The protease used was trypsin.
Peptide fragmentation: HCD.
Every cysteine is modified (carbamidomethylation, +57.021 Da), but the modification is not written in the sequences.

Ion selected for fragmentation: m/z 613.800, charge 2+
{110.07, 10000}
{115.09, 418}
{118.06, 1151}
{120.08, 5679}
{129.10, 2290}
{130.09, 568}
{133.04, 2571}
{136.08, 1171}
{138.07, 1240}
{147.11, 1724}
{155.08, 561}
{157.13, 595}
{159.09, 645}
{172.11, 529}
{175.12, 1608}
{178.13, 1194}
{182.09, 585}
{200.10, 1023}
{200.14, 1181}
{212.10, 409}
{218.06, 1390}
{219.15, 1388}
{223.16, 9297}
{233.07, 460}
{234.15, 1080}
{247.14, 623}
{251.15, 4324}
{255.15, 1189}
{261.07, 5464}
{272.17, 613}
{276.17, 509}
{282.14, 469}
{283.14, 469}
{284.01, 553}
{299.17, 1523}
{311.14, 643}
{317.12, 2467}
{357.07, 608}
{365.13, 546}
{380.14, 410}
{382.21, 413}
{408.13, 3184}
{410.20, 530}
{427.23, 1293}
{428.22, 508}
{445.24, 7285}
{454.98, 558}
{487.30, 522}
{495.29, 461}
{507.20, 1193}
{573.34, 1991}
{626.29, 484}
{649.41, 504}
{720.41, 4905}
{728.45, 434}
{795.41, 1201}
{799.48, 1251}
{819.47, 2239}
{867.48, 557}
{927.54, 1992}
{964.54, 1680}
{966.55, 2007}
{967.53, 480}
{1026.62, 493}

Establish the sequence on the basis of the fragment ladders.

Converting the precursor at m/z 613.800 (2+) to neutral mass gives 1225.585 Da.

From the C-terminus, the y series, with water plus one proton (19.018) as its origin:
y1 147.11: +128.09 = K
y2 234.15: +87.04 = S
y4 445.24: +211.09 = a gap that may be N + P (this step gives no order)
y5 573.34: +128.10 = K
y6 720.41: +147.07 = F
y7 819.47: +99.06 = V
y8 966.55: +147.08 = F
The gap from the last y ion to the whole peptide (MH+) is 260.04, which corresponds to a gap that this step does not resolve

b series read N-terminus first; origin at a proton (1.007):
b? 261.07: +260.06 = a gap that this step does not resolve
b? 408.13: +147.06 = F
b? 507.20: +99.07 = V

Result: [260.06]FVFK[211.09]SK, incomplete where a mass is shown.

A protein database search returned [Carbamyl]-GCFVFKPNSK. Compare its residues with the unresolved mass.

The gap of 260.06 is [Carbamyl]-GC[Carbamidomethyl], calculated 260.058.
The gap of 211.09 is PN, calculated 211.096.
Whole peptide: calculated 1225.591 Da, measured 1225.585.

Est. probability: 90%
Ion assignments:
* 147.11 = y1 +K
* 234.15 = y2 +S
* 445.24 = y4 +PN
* 573.34 = y5 +K
* 720.41 = y6 +F
* 819.47 = y7 +V
* 966.55 = y8 +F
* 261.07 = b2 +[Carbamyl]-GC
* 408.13 = b3 +F
* 507.20 = b4 +V
* 129.10 = y1-H2O
* 130.09 = y1-NH3
* 427.23 = y4-H2O
* 428.22 = y4-NH3
* 233.07 = a2
* 380.14 = a3
* 120.08 = immonium F
* 133.04 = immonium C(cam)